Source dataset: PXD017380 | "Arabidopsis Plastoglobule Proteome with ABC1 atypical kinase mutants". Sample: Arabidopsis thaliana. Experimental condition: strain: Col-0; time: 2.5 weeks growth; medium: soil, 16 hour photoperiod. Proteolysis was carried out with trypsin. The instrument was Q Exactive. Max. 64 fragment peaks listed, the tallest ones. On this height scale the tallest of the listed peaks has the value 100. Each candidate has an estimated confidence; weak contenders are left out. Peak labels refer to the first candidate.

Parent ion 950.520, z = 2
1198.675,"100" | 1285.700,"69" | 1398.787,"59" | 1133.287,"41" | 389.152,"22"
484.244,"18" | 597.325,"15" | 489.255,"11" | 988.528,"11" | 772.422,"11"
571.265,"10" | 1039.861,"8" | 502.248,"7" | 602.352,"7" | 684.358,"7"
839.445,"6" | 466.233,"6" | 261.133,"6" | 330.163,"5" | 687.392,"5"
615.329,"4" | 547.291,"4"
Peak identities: 602.352 y5 | 988.528 y9 | 1198.675 y11 +PI | 1285.700 y12 +S | 1398.787 y13 +L | 502.248 b5 | 615.329 b6 +L | 484.244 b5-H2O | 597.325 b6-H2O | 684.358 b7-H2O
Call: ATSEILSPISGEIIEVNK, probability 90%
Calculated monoisotopic mass: 1899.0201 Da
Explained intensity: 69%
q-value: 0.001
Measured neutral mass: 1899.025 Da